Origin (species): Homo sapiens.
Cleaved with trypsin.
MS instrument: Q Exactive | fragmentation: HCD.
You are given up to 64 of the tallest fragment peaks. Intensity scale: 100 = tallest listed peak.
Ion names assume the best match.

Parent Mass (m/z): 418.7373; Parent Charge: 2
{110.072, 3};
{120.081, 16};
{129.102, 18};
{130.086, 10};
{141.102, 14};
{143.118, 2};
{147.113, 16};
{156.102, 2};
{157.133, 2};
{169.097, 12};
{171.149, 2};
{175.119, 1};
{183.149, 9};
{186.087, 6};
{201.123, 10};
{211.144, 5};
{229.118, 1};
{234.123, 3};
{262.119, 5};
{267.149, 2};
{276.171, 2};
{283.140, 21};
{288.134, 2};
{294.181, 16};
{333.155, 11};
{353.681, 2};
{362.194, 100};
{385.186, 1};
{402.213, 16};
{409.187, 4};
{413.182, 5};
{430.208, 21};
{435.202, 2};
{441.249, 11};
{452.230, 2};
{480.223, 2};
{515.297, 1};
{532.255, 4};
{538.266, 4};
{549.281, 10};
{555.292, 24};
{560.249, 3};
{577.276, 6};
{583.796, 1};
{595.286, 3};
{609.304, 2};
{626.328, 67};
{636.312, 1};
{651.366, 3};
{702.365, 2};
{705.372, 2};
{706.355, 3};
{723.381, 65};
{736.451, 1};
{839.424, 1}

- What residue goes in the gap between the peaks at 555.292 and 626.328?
  The residue mass of alanine (A) is 71.037, which matches the gap of 71.036.

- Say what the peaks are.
  - y1, 147.11
- y2, 294.18
- y3, 441.25
- y4, 555.29
- y5, 626.33
- y6, 723.38
- y6(2+), 362.19
- b2, 211.14
- y1-H2O, 129.10
- y1-NH3, 130.09
- y2-H2O, 276.17
- y4-NH3, 538.27
- y5-NH3, 609.30
- y6-NH3, 706.36
- y6-NH3(2+), 353.68
- a2, 183.15
- internal PA-CO, 141.10
- internal PA, 169.10
- internal AN, 186.09
- internal NF-CO, 234.12
- internal NF, 262.12
- internal PAN, 283.14
- internal ANF, 333.16
- internal NFF, 409.19
- internal PANF, 430.21
- internal ANFF, 480.22
- internal PANFF, 577.28
- F immonium, 120.08

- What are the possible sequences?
  LPANFFK
Match probability: 0.99
Competing matches: n/a